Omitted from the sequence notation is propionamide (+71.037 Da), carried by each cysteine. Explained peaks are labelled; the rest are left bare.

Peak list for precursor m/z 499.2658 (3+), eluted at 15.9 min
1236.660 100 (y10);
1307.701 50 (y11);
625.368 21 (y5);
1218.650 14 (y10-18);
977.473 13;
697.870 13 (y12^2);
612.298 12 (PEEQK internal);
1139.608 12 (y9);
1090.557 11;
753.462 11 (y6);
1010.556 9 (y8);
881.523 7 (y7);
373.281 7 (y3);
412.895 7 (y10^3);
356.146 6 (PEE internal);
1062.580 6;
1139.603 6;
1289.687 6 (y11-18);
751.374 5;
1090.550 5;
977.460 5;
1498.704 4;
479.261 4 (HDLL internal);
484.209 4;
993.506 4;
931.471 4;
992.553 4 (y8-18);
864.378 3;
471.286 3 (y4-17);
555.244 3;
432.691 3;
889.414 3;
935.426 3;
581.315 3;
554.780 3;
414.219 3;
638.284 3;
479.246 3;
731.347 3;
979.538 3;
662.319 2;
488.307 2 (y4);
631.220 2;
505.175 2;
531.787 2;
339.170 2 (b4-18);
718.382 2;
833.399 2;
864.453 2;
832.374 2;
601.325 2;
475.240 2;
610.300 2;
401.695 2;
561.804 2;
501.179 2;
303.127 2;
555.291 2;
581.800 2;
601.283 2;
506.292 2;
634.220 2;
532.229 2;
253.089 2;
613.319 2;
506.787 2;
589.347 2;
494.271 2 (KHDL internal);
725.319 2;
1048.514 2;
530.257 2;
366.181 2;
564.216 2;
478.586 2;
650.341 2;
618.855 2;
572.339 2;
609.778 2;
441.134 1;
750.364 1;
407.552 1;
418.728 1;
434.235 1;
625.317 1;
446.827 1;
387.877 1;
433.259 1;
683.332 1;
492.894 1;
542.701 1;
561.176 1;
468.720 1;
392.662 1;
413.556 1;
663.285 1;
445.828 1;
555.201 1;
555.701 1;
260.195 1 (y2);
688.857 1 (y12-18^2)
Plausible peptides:
* TSAPEEQKHDLLK	very high
Modifications: none
Formula: C64H106N18O23
Calculated monoisotopic mass: 1494.7678 Da
Matched intensity: 61%
Bonds covered: 11 of 12
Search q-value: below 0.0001
Organism: Homo sapiens
Precursor neutral mass: 1494.776 Da

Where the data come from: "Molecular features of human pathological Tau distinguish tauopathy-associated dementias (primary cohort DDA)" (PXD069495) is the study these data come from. Species of origin: Homo sapiens. Proteolysis: trypsin. Which instrument? timsTOF Pro.